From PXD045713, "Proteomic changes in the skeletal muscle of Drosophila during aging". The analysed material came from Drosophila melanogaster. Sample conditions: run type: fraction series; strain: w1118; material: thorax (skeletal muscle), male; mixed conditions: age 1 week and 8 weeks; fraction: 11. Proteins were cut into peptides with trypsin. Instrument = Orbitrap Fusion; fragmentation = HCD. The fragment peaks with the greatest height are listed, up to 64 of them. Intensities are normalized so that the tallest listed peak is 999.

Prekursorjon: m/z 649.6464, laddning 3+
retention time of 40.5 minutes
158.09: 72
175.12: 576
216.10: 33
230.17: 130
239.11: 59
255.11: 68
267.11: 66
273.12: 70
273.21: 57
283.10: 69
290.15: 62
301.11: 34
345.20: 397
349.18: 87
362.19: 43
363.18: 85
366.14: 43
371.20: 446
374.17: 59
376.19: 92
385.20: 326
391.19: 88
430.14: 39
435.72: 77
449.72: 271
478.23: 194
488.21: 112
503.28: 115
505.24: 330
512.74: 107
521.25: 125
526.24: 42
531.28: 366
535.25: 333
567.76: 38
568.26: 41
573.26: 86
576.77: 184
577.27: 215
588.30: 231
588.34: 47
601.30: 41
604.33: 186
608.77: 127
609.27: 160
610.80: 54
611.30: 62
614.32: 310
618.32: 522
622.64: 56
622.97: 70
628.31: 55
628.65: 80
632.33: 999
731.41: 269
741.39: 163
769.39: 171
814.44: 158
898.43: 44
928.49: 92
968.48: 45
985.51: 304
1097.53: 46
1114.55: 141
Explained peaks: 175.12 -> y1; 290.15 -> y2; 391.19 -> y3; 505.24 -> y4; 618.32 -> y5; 731.41 -> y6; 345.20 -> b1; 531.28 -> b2; 632.33 -> b3; 769.39 -> b4; 385.20 -> b4++; 898.43 -> b5; 449.72 -> b5++; 478.23 -> b6++; 535.25 -> b7++; 608.77 -> b8++; 158.09 -> y1-NH3; 273.12 -> y2-NH3; 374.17 -> y3-NH3; 488.21 -> y4-NH3; 601.30 -> y5-NH3; 814.44 -> y7-CH4SO; 928.49 -> y8-CH4SO; 985.51 -> y9-CH4SO; 1114.55 -> y10-CH4SO; 614.32 -> b3-H2O; 376.19 -> b4-H2O++; 526.24 -> b7-H2O++; 503.28 -> a2; 604.33 -> a3; 741.39 -> a4; 216.10 -> internal-NT; 239.11 -> internal-TH; 267.11 -> internal-HE; 283.10 -> internal-EGN-H2O; 301.11 -> internal-EGN; 230.17 -> cleaved tag; 609.27 -> b8++ 13C
Leading candidate: (+229.16)-DWTHEGNM(+15.99)IINTDR
Confidence: almost certain, 99%
Modified residues: a TMT 6/10/11-plex tag on the N-terminus and oxidation on M8
Explained intensity: 75%
Source protein: Bent, isoform F (bt, D1YSG0)
Residues: 5309-5322